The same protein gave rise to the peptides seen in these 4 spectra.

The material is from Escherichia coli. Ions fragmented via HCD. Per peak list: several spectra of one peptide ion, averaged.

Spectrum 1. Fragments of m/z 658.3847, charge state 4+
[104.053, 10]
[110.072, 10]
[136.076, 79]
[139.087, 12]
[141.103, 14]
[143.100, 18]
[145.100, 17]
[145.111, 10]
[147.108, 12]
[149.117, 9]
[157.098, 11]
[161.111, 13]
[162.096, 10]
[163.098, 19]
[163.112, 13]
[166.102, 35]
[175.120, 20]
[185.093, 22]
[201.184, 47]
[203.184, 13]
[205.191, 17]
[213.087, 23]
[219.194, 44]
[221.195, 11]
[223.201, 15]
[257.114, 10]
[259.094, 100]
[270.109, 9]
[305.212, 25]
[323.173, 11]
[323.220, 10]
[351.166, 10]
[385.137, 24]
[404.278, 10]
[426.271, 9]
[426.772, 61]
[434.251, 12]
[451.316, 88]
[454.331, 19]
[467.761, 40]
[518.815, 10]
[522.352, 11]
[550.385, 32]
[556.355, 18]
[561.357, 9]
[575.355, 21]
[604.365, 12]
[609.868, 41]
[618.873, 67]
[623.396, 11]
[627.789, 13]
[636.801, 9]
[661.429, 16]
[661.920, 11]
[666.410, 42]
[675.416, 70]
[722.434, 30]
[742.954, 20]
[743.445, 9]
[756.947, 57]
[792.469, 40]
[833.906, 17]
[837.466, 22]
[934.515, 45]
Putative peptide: [iTRAQ8plex]-K[iTRAQ8plex]DPSLSLYAIPDGDVK[iTRAQ8plex] (0.99)
Peak assignments:
- y(1), 451.316
- y(2), 550.385
- y(4), 722.434
- y(5), 837.466
- y(6), 934.515
- y(6)²⁺, 467.761
- b(2)²⁺, 426.772
- b(4)²⁺, 518.815
- b(5)²⁺, 575.355
- b(6)²⁺, 618.873
- b(7)²⁺, 675.416
- b(8)²⁺, 756.947
- b(9)²⁺, 792.469
- b(6)-H2O²⁺, 609.868
- b(7)-H2O²⁺, 666.410
- internal-PS-CO, 157.098
- internal-PS, 185.093
- internal-DP, 213.087
- internal-PDG, 270.109
- internal-PDGD, 385.137
- Y immonium, 136.076
- tag ion, 305.212

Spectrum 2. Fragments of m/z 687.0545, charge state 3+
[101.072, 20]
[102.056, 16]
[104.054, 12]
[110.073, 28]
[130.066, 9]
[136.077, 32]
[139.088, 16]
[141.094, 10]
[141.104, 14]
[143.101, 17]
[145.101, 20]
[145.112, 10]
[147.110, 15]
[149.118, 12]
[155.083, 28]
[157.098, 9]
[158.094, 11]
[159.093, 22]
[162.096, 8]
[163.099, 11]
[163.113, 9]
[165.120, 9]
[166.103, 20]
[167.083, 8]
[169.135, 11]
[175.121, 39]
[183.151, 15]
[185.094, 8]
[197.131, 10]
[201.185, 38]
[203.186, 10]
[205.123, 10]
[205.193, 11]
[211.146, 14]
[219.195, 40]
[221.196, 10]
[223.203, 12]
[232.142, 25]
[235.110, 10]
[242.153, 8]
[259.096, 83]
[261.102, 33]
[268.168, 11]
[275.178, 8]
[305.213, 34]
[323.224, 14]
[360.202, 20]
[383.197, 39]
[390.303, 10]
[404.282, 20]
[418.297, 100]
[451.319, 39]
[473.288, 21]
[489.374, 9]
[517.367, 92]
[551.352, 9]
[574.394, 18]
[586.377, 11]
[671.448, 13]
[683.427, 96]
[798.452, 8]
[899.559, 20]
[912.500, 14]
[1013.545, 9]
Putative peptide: [iTRAQ8plex]-IVPGLDFTNDPLLQGR (0.99)
Peak assignments:
- y(1), 175.121
- y(2), 232.142
- y(3), 360.202
- y(4), 473.288
- y(5), 586.377
- y(6), 683.427
- y(7), 798.452
- y(8), 912.500
- y(9), 1013.545
- b(1), 418.297
- b(2), 517.367
- b(4), 671.448
- b(6), 899.559
- y(1)-NH3, 158.094
- a(1), 390.303
- a(2), 489.374
- internal-PGL, 268.168
- internal-PGLD, 383.197
- Q immonium, 101.072
- tag ion, 305.213

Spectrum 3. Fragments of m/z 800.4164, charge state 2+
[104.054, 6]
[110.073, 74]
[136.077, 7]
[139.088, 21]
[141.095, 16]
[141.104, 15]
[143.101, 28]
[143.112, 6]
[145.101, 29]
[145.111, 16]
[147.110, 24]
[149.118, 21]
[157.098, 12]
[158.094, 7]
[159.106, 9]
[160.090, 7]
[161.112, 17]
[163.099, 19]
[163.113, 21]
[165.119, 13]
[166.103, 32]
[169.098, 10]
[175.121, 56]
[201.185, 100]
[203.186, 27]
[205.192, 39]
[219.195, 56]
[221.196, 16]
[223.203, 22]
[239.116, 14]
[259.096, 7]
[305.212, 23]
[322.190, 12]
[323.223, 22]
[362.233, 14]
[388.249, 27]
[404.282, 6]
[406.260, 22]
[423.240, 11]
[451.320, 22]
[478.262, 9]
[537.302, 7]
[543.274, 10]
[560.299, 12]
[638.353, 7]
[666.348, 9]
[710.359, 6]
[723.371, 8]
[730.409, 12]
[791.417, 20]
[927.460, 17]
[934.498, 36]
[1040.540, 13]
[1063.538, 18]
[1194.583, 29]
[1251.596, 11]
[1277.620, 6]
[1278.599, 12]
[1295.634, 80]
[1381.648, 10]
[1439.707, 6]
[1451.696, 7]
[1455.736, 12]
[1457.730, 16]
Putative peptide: [iTRAQ8plex]-TMEGFGIHTFR (0.99)
Peak assignments:
- y(1), 175.121
- y(2), 322.190
- y(3), 423.240
- y(4), 560.299
- y(6), 730.409
- y(8), 934.498
- y(9), 1063.538
- y(10), 1194.583
- b(1), 406.260
- b(2), 537.302
- b(3), 666.348
- b(4), 723.371
- b(6), 927.460
- b(7), 1040.540
- y(1)-NH3, 158.094
- y(4)-NH3, 543.274
- a(3), 638.353
- p-H2O²⁺, 791.417
- M immonium, 104.054
- H immonium, 110.073
- tag ion, 305.212

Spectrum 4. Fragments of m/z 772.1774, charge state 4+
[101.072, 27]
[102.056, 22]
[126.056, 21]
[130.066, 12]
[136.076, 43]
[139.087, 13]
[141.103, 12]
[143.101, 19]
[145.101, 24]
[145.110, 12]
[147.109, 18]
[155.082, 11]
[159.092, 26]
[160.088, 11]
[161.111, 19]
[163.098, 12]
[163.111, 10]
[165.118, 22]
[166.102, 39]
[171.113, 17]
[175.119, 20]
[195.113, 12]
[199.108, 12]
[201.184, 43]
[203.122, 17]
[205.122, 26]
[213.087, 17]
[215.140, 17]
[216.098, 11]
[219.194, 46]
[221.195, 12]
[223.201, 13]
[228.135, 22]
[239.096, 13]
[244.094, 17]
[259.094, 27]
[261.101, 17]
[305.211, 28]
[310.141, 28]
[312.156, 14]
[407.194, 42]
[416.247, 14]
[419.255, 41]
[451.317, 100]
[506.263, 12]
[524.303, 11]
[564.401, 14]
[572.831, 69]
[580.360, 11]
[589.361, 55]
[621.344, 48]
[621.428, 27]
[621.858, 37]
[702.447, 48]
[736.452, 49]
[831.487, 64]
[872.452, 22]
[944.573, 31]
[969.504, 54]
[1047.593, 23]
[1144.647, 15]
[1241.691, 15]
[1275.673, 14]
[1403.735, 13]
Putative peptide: [iTRAQ8plex]-NLGIELTDDQLNITPPPDVN[Deamidated]GLK[iTRAQ8plex] (0.99)
Peak assignments:
- y(1), 451.317
- y(2), 564.401
- y(3), 621.428
- y(4), 736.452
- y(7), 1047.593
- y(7)²⁺, 524.303
- y(8), 1144.647
- y(8)²⁺, 572.831
- y(9), 1241.691
- b(1), 419.255
- b(3), 589.361
- b(4), 702.447
- b(5), 831.487
- b(6), 944.573
- b(9), 1275.673
- b(10), 1403.735
- internal-PPD, 310.141
- internal-PDV, 312.156
- internal-PPPD, 407.194
- internal-PPPDV, 506.263
- Q immonium, 101.072
- E immonium, 102.056
- tag ion, 305.211

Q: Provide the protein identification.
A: Catalase HPII (katE, P21179).

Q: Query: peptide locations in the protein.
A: TMEGFGIHTFR (268-278), IVPGLDFTNDPLLQGR (396-411), NLGIELTDDQLNITPPPDVNGLK (561-583), KDPSLSLYAIPDGDVK (584-599).

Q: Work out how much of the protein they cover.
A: 66/753 residues (9%).